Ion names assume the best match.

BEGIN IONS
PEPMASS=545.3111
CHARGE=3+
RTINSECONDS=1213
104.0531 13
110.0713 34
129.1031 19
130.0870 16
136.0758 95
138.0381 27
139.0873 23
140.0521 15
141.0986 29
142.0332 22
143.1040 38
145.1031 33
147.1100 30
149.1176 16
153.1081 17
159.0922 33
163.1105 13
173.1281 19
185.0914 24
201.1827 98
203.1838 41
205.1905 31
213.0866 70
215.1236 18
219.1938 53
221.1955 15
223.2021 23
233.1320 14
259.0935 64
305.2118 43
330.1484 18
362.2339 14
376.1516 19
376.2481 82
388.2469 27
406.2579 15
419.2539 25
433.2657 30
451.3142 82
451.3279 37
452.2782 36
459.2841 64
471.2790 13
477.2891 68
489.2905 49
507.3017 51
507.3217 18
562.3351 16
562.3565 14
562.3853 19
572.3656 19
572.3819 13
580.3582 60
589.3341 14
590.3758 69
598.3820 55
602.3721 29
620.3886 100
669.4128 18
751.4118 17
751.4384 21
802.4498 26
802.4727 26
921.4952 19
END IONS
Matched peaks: Imm-Y at 136.0758 | intact tag at 305.2118 | b1 at 376.2481 | y1 at 451.3142 | b2-H2O at 459.2841 | b2 at 477.2891 | a3 at 562.3853 | b3-H2O at 572.3656 | b3 at 590.3758 | y2 at 598.3820 | y3 at 669.4128 | b5 at 802.4498
Top hit: (+304.21)-ATIPDYAFK(+304.21) [99%]
Mods: an iTRAQ 8-plex tag on the N-terminus and an iTRAQ 8-plex tag on K9
Elemental formula: C63[13C]14H120N16[15N]2O20
Monoisotopic mass: 1632.9337 Da
Error: -13.6 ppm
Cleavages seen: 7 of 8
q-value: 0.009
Neutral mass: 1632.911 Da

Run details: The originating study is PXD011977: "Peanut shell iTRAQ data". Taxon: Arachis hypogaea. The protease used was trypsin. The measurements were made on TripleTOF 5600.